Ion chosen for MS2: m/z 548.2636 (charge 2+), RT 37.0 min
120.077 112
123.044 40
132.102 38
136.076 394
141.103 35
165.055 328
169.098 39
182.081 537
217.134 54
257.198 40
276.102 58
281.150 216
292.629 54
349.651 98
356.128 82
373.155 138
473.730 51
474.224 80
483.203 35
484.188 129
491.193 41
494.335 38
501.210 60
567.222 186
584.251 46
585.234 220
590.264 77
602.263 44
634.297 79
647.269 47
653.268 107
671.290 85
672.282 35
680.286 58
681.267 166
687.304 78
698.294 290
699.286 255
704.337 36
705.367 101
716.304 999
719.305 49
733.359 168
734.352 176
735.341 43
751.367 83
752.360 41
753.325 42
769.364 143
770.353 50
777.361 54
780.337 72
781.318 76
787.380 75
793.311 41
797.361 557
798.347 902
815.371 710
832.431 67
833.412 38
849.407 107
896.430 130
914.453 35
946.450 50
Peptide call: QPM(+15.99)QTNVVY (0.99)
Mods: oxidation on M3
Calculated monoisotopic mass: 1094.5066 Da
Cleavages seen: 6 of 8
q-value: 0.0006
Species: Homo sapiens
Order not fixed by the main ion series: Q1-M3
Fragment ions:
m/z 716.304: b6
m/z 798.347: b7-NH3
m/z 815.371: b7
m/z 797.361: b7-H2O
m/z 182.081: y1
m/z 136.076: immonium Y
m/z 698.294: b6-H2O
m/z 585.234: b5-NH3
m/z 281.150: y2
m/z 373.155: b3
m/z 896.430: b8-H2O
m/z 484.188: b4-NH3
m/z 356.128: b3-NH3
m/z 787.380: a7
m/z 501.210: b4
m/z 276.102: M(+15.99)Q internal
m/z 584.251: b5-H2O
m/z 602.263: b5
m/z 491.193: M(+15.99)QTN internal
m/z 483.203: b4-H2O

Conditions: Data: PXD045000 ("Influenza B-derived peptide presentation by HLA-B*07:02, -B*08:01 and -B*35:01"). The analysed material came from Homo sapiens. Cryomilled cell lysis, HLA-I immunoaffinity purification with W6/32, acid elution, RP-HPLC fractionation pooled into 9 pools, iRT peptides spiked; DDA LC-MS/MS on Q Exactive Plus. The sample: strain: C1R.B*35:01; material: B-lymphoblastoid cells; genotype: transfected with HLA-B*35:01; treatment: uninfected; extract: HLA class I peptides immunopurified with W6/32 antibody; fraction: pool 3. Take into account that no protease digestion was applied to these peptides.